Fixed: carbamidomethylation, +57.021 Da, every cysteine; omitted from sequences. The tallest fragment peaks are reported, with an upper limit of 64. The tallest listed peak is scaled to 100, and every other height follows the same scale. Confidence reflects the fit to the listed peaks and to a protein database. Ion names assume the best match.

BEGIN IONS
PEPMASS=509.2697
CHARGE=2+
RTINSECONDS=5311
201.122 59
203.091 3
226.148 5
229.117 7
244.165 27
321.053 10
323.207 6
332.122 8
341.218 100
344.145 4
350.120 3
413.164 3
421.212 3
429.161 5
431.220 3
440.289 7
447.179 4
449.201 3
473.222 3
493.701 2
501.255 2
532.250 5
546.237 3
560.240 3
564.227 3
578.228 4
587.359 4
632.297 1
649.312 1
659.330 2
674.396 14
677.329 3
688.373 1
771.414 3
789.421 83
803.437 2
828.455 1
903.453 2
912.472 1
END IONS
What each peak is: 244.165 y2 +PK, 341.218 y3 +P, 440.289 y4 +V, 587.359 y5 +F, 674.396 y6 +S, 789.421 y7 +D, 229.117 b2 +DI, 344.145 b3 +D, 323.207 y3-H2O, 771.414 y7-H2O, 413.164 b4-H2O, 560.240 b5-H2O, 201.122 a2, 449.201 DSFV internal
Hits:
  DIDSFVPPK (0.99)
Modifications: none
Molecular formula: C47H72N10O15
Precursor error: +6.9 ppm
Cleavages seen: 6 of 8
Observed mass: 1016.525 Da

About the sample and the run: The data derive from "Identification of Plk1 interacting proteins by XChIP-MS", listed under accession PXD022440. In terms of species, the sample is from Xenopus laevis. Experimental condition: material: chromatin immunoprecipitate from sperm nuclei replicated in egg extract; extract: formaldehyde cross-linked chromatin immunoprecipitation, in-gel tryptic digest. Proteins were cut into peptides with trypsin. Which instrument? TripleTOF 4600.